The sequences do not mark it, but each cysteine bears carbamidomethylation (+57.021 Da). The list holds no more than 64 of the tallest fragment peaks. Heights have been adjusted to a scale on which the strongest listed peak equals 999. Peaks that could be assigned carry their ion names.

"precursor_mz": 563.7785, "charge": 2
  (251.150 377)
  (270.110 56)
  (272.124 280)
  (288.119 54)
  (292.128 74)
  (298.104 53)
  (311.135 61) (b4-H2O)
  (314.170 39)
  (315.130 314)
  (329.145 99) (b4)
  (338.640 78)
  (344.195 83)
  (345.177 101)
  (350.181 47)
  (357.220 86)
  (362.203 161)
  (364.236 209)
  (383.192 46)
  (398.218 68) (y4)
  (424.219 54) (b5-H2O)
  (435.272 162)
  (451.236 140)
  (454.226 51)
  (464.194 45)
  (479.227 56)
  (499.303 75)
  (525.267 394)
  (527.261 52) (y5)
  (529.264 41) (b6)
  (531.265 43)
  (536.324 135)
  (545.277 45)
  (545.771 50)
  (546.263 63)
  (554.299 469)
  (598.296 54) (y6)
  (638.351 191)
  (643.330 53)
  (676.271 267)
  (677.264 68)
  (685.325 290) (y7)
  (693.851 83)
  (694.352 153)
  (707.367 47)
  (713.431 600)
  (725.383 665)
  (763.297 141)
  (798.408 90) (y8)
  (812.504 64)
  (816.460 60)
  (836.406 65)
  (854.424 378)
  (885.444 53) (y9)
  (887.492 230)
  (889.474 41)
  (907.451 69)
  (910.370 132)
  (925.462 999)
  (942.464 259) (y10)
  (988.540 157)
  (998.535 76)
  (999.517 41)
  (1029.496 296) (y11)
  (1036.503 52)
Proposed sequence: PSGSISAEGHGK
How sure: very likely
Elemental formula: C46H75N15O18; Precursor error: +0.9 ppm; Intensity explained: 14%; Bonds covered: 8 of 11; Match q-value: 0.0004; Peptide ends: one end was not made by the enzyme
Another precursor seems to contribute: AEAESLYQSK (2+, m/z 563.27): b3 272.12; y3 362.20; y4 525.27; y5 638.35; y6 725.38; y7 854.42; y8 925.46

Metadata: Proteins were cut into peptides with trypsin. Acquisition: HCD on Orbitrap Exploris 480.